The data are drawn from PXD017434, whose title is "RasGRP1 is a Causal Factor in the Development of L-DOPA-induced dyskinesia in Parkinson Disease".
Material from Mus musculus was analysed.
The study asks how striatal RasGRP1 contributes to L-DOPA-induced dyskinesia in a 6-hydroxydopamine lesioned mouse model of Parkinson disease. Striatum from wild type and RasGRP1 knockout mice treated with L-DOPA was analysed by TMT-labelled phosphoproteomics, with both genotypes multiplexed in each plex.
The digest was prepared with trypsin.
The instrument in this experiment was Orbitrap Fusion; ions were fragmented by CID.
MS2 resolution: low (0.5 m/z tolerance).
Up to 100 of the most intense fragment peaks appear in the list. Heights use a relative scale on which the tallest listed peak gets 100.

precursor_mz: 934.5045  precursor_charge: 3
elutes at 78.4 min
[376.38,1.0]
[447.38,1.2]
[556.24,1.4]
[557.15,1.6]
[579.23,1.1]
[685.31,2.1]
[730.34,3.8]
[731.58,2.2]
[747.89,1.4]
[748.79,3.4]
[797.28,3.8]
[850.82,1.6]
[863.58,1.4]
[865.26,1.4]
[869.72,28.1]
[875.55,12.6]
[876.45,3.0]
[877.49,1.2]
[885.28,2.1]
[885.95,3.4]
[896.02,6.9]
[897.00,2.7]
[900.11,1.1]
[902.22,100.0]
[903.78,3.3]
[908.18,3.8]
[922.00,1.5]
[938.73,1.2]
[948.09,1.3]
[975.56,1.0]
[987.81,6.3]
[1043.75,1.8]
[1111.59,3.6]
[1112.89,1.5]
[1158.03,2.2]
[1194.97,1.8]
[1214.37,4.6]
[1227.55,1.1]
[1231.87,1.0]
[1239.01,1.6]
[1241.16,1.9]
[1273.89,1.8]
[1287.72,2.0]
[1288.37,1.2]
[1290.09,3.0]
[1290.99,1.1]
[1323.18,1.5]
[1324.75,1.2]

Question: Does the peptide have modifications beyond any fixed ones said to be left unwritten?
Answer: Yes, namely a TMT 6/10/11-plex tag on the N-terminus, a TMT 6/10/11-plex tag on K6, phosphorylation on S7, a TMT 6/10/11-plex tag on K12, phosphorylation on S13 and a TMT 6/10/11-plex tag on K18.

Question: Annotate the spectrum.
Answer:
* 685.31 = b5
* 730.34 = y5
* 748.79 = y10^2
* 902.22 = prec-H3PO4^3
* 987.81 = b13-H3PO4^2
* 1111.59 = b7-H3PO4

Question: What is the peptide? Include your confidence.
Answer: {"(tmt)-SPAEAK(tmt)S(ph)PAAVK(tmt)S(ph)PGEAK(tmt)": 0.85, "(tmt)-S(ph)PAEAK(tmt)SPAAVK(tmt)S(ph)PGEAK(tmt)": 0.15}

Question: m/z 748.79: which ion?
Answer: m/z 748.79 = y10^2; the last 10 residues (AAVKSPGEAK), charge 2+.